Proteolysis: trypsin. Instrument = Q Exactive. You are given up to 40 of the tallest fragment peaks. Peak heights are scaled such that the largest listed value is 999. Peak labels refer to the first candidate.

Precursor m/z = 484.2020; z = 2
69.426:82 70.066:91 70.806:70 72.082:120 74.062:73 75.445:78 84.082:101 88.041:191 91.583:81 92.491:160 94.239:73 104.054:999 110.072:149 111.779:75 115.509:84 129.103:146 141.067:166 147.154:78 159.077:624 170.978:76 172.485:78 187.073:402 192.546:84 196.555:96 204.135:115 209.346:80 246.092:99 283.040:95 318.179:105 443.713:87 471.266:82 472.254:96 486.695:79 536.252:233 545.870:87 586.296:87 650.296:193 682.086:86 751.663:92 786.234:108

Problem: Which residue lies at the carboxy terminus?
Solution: Lysine, symbol K.

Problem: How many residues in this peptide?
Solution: Length: 9 residues.

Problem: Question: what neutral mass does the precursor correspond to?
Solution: That works out to 966.389 Da: (m/z − 1.00728) × 2.

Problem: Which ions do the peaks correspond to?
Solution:
ion	m/z
imm. K-NH3	84.082
a(1)	88.041
imm. M	104.054
y(1)-H2O	129.103
a(2)	159.077
b(2)	187.073
y(2)	204.135
internal-MN	246.092
y(3)	318.179
y(5)-CH4SO	472.254
y(5)	536.252
y(6)-CH4SO	586.296
y(6)	650.296

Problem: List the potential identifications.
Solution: DAMNAM(ox)NGK
Confidence: 0.99

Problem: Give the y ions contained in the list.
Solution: y2, y3, y5 and y6.